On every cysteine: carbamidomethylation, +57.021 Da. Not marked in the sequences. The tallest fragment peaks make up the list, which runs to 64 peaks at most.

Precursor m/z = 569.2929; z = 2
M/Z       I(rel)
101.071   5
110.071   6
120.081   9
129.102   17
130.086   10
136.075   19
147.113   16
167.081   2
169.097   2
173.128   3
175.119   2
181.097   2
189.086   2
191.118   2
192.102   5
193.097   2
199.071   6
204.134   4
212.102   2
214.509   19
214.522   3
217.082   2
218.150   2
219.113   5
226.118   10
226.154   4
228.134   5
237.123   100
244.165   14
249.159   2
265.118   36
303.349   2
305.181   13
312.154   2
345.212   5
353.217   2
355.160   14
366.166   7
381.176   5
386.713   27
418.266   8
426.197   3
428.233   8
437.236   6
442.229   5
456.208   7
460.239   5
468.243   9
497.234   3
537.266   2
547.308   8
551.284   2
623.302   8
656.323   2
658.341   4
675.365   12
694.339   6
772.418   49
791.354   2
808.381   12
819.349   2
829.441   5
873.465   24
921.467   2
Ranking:
#1 TYTPQEISAK	almost certain
Calculated mass: 1136.5714 Da
Cleavages seen: 8 of 9
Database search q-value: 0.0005
Peak assignments: a2 at 237.123, y7 at 772.418, b2 at 265.118, y7²⁺ at 386.713, y8 at 873.465, Imm-Y at 136.075, y1-H2O at 129.102, y1 at 147.113, PQE internal at 355.160, y3 at 305.181, y6 at 675.365, y1-NH3 at 130.086, PQ internal at 226.118, PQEI internal at 468.243, y8-H2O²⁺ at 428.233, y4 at 418.266, y5 at 547.308, b3 at 366.166, TPQE internal at 456.208, y8²⁺ at 437.236, Imm-Q at 101.071, y6-NH3 at 658.341, y2 at 218.150

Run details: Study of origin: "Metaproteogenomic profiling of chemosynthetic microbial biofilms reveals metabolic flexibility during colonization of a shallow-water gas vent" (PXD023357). Proteins were digested with trypsin.